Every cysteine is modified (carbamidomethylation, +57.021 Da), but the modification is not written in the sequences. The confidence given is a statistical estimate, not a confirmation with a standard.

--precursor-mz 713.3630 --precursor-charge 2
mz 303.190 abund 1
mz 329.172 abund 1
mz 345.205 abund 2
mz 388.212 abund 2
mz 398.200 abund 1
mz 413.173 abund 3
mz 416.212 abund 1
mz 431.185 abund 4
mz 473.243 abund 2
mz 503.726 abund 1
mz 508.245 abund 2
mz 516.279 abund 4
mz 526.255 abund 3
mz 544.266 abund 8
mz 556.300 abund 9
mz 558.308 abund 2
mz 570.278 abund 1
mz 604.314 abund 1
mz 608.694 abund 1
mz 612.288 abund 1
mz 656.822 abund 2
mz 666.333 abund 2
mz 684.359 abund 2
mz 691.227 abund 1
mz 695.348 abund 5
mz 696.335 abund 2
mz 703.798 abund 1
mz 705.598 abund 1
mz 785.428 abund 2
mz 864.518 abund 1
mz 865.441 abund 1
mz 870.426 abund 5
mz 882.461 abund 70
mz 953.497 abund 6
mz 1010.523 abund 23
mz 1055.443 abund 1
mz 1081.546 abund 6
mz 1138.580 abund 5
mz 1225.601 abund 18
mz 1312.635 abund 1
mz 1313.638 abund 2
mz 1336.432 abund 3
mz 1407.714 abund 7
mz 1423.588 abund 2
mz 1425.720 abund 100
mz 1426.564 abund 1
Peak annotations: 345.205 (y3 +PTK); 556.300 (y5 +PN); 684.359 (y6 +Q); 785.428 (y7 +T); 882.461 (y8 +P); 953.497 (y9 +A); 1010.523 (y10 +G); 1138.580 (y12 +GA); 1225.601 (y13 +S); 1312.635 (y14 +S); 656.822 (y14++); 416.212 (b5); 473.243 (b6 +G); 544.266 (b7 +A); 870.426 (b10 +PTQ); 1081.546 (b12 +PN); 865.441 (y8-NH3); 604.314 (y13-H2O++); 398.200 (b5-H2O); 526.255 (b7-H2O); 1425.720 (precursor); 1313.638 (y14 iso1)
Ranking:
- ISSGAGAPTQPNPTK - confident, 99%
Theoretical neutral mass: 1424.7260 Da | Intensity explained: 84% | Cleavages seen: 10 of 14 | Protein match: Ribosomal protein S21 (PDIGIT_LOCUS10802, A0A9W4UJC3) | Position in protein: 48-62

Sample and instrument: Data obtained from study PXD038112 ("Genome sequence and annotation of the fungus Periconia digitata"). The sample was taken from Periconia digitata. Conditions of this sample: strain: Y3 (CNCM I-4278); material: mycelium. The digesting enzyme was trypsin. Note that the instrument was timsTOF Pro.